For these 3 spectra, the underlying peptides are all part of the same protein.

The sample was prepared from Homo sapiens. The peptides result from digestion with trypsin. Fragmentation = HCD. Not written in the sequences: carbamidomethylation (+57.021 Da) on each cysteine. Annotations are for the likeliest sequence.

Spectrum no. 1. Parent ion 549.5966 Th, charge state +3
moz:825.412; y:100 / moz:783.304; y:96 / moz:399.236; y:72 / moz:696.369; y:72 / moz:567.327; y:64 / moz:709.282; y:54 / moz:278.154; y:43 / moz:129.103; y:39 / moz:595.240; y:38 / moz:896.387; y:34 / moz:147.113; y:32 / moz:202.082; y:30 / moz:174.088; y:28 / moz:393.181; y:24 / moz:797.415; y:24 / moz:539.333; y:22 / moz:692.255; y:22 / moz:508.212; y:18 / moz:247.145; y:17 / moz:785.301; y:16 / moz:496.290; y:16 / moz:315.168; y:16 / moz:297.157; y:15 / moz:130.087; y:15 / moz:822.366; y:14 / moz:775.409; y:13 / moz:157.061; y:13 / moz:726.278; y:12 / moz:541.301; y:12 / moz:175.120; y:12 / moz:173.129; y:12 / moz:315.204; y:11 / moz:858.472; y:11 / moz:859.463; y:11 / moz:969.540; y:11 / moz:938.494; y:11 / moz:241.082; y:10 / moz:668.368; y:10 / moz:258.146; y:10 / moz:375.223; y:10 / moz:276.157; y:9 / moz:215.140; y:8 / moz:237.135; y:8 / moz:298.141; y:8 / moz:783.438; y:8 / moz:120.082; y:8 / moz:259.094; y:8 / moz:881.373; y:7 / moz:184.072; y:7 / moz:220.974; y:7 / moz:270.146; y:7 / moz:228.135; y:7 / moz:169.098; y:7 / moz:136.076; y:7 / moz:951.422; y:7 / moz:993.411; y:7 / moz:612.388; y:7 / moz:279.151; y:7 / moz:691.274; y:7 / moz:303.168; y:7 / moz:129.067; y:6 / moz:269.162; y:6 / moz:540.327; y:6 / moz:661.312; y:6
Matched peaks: 147.113 = y1; 278.154 = y2; 393.181 = y3; 508.212 = y4; 595.240 = y5; 709.282 = y6; 822.366 = y7; 399.236 = b3; 496.290 = b4; 567.327 = b5; 696.369 = b6; 825.412 = b7; 938.494 = b8; 129.103 = y1-H2O; 130.087 = y1-NH3; 691.274 = y6-H2O; 692.255 = y6-NH3; 539.333 = a5; 797.415 = a7; 169.098 = internal-PA; 174.088 = internal-NS-CO; 184.072 = internal-NS-H2O; 202.082 = internal-NS; 228.135 = internal-LN; 241.082 = internal-EE-H2O; 259.094 = internal-EE; 297.157 = internal-LNS-H2O; 298.141 = internal-EPA; 315.168 = internal-LNS
Likeliest peptide: RIEPAEELNSN(deam)DMK - 0.99

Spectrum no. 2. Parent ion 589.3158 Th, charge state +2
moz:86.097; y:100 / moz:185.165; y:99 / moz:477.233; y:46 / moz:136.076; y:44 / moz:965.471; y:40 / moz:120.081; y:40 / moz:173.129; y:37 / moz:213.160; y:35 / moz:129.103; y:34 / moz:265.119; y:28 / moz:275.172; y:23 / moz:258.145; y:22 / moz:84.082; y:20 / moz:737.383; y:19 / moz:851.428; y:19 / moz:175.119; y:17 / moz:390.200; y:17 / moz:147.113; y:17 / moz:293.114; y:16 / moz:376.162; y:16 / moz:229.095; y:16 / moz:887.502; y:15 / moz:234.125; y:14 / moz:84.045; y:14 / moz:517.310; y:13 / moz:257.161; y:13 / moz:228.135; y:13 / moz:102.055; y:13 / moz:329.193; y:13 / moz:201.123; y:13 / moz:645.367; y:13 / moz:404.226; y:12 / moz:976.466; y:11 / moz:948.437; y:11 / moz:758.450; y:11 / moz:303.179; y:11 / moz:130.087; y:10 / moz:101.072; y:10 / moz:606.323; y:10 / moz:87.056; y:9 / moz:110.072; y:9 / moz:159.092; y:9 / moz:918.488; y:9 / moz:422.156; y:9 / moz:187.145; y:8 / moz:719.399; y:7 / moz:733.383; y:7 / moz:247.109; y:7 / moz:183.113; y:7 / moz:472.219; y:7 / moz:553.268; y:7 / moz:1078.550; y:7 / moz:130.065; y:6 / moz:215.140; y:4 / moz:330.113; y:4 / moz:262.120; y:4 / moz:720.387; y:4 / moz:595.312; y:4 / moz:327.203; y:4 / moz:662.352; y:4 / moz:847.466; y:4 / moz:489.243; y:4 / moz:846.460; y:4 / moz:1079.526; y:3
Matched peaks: 147.113 = y1; 275.172 = y2; 390.200 = y3; 477.233 = y4; 737.383 = y6; 851.428 = y7; 965.471 = y8; 1078.550 = y9; 213.160 = b2; 327.203 = b3; 129.103 = y1-H2O; 130.087 = y1-NH3; 257.161 = y2-H2O; 258.145 = y2-NH3; 948.437 = y8-NH3; 185.165 = a2; 173.129 = internal-IS-CO; 183.113 = internal-IS-H2O; 201.123 = internal-IS; 228.135 = internal-LN; 229.095 = internal-NN; 234.125 = internal-NF-CO; 262.120 = internal-NF; 376.162 = internal-NNF; 84.045 = immonium Q-NH3; 84.082 = immonium K-NH3; 86.097 = immonium L/I; 87.056 = immonium N; 101.072 = immonium Q; 120.081 = immonium F
Likeliest peptide: VLNNFISN(deam)QK - 0.99

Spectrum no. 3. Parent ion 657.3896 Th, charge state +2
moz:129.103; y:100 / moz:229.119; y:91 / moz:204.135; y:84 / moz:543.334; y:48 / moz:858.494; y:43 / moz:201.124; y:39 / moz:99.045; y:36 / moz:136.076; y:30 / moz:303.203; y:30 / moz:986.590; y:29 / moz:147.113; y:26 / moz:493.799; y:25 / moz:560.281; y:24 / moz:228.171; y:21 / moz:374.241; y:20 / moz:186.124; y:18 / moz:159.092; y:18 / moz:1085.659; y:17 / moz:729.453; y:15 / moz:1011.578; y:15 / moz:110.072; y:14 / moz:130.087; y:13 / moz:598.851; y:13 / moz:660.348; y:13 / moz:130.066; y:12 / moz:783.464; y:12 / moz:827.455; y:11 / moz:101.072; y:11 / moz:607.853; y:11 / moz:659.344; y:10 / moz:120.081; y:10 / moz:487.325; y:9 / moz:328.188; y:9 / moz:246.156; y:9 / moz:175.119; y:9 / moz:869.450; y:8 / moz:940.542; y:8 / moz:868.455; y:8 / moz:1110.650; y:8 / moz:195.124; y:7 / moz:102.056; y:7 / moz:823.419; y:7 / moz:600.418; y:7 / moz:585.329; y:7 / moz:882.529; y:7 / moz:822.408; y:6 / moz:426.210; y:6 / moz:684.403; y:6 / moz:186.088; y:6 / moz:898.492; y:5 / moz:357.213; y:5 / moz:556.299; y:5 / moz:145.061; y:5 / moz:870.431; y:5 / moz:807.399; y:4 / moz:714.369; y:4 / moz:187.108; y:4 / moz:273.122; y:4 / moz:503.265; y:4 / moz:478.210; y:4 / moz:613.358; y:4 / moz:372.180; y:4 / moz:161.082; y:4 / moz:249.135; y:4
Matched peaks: 147.113 = y1; 204.135 = y2; 303.203 = y3; 374.241 = y4; 487.325 = y5; 729.453 = y7; 858.494 = y8; 986.590 = y9; 493.799 = y9²⁺; 1085.659 = y10; 543.334 = y10²⁺; 607.853 = y11²⁺; 229.119 = b2; 328.188 = b3; 585.329 = b5; 714.369 = b6; 827.455 = b7; 940.542 = b8; 1011.578 = b9; 1110.650 = b10; 129.103 = y1-H2O; 130.087 = y1-NH3; 186.124 = y2-H2O; 187.108 = y2-NH3; 357.213 = y4-NH3; 598.851 = y11-H2O²⁺; 201.124 = a2; 228.171 = internal-VK; 372.180 = internal-EEL; 102.056 = immonium E
Likeliest peptide: VEVKEELLAVGK - 0.99

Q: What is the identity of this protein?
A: Proliferation marker protein Ki-67 (MKI67, P46013).